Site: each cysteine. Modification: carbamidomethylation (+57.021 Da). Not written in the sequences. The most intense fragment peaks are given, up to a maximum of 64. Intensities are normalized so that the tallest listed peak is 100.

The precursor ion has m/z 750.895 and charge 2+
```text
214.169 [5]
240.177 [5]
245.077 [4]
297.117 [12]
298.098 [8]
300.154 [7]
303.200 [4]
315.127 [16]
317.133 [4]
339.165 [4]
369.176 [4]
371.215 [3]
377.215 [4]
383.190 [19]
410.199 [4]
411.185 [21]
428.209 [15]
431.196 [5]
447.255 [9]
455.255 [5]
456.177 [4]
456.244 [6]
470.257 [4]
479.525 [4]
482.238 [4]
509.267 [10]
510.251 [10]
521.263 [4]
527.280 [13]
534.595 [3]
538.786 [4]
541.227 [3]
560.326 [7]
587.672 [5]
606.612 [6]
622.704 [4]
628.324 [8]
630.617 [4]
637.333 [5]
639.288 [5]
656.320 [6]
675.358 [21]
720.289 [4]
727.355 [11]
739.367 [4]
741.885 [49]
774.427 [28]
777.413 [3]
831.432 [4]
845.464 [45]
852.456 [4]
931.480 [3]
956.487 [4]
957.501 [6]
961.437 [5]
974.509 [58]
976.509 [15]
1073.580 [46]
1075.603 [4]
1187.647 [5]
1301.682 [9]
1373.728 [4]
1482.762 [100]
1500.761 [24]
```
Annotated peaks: 447.255 is y5 | 675.358 is y7 | 774.427 is y8 | 845.464 is y9 | 974.509 is y10 | 1073.580 is y11 | 1301.682 is y13 | 315.127 is b3 | 428.209 is b4 | 527.280 is b5 | 656.320 is b6 | 727.355 is b7 | 956.487 is y10-H2O | 297.117 is b3-H2O | 298.098 is b3-NH3 | 410.199 is b4-H2O | 411.185 is b4-NH3 | 509.267 is b5-H2O | 510.251 is b5-NH3 | 639.288 is b6-NH3 | 628.324 is a6 | 741.885 is p-H2O(2+) | 300.154 is int ADI
First choice: QADIVEAVDIASAAK, almost certain
Chemical formula: C64H109N17O24 | Backbone bonds with an ion: 8 of 14 | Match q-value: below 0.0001 | Neutral mass: 1499.775 Da

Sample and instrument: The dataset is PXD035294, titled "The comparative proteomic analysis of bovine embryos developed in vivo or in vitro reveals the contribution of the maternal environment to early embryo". The sample material stems from Bos taurus. Cleaved with trypsin. Note that the instrument was timsTOF.